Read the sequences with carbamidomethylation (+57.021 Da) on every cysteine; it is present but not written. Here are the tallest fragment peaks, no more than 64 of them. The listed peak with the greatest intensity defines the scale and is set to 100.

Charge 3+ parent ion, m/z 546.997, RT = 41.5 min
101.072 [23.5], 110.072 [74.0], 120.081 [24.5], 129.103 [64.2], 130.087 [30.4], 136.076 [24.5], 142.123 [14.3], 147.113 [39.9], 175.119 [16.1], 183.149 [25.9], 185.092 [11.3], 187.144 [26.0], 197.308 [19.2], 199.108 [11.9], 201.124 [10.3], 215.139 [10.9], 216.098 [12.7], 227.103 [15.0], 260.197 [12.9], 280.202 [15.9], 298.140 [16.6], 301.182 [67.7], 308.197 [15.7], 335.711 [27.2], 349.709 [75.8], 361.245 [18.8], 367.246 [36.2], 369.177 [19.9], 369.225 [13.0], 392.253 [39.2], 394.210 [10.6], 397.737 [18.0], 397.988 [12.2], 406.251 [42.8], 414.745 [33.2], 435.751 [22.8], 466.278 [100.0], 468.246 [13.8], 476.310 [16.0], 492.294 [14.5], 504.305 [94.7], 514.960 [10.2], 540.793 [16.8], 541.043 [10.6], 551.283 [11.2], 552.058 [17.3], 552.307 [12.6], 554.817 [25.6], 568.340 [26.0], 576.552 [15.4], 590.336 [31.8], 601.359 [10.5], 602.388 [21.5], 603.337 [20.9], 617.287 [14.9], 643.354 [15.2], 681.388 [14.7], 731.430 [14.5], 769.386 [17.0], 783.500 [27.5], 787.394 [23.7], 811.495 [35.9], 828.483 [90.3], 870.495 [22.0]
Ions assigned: y1 +K 147.113, y2 +L 260.197, y3 +T 361.245, y6 +AAV 602.388, y7 +E 731.430, y8 +P 828.483, y8^2+ 414.745, y11^2+ +PPL 568.340, b3 +PLR 367.246, b4 +H 504.305, b5 +P 601.359, b5^2+ 301.182, b6^2+ +P 349.709, b7 +L 811.495, b7^2+ 406.251, b10^2+ +PEA 554.817, b11^2+ +A 590.336, y1-H2O 129.103, y1-NH3 130.087, b3-H2O^2+ 175.119, b6-NH3 681.388, b7-NH3^2+ 397.737, a2 183.149, a4 476.310, a7 783.500, internal-TL-CO 187.144, internal-PE-CO 199.108, internal-VT 201.124, internal-TL 215.139, internal-PE 227.103, internal-PEA 298.140, internal-PPL 308.197, internal-PEAA 369.177, internal-PEAAV 468.246, imm H 110.072
Putative peptide: PLRHPPLPEAAVTLK
Match confidence: very high, 99%
Other contenders: none in contention
Calculated monoisotopic mass: 1637.9617 Da
Explained intensity: 65%
From protein: Tubby-related protein 4 (TULP4, Q9NRJ4)
Protein positions: 1103-1117
Species: Homo sapiens
Observed mass: 1637.969 Da
Probable co-eluting peptide: KLASQGDSISSQLGPIHPPPR, 4+, precursor 547.05. Ions: y3 369.225, y4 466.278, y5 603.337, b8 787.394, y8 870.495

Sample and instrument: This one is from Homo sapiens. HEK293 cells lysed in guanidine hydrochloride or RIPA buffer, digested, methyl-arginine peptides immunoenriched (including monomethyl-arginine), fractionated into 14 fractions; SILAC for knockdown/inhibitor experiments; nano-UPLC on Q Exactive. Sample conditions: strain: HEK293; material: cells; fraction: 04. The protease used was trypsin. These are HCD spectra.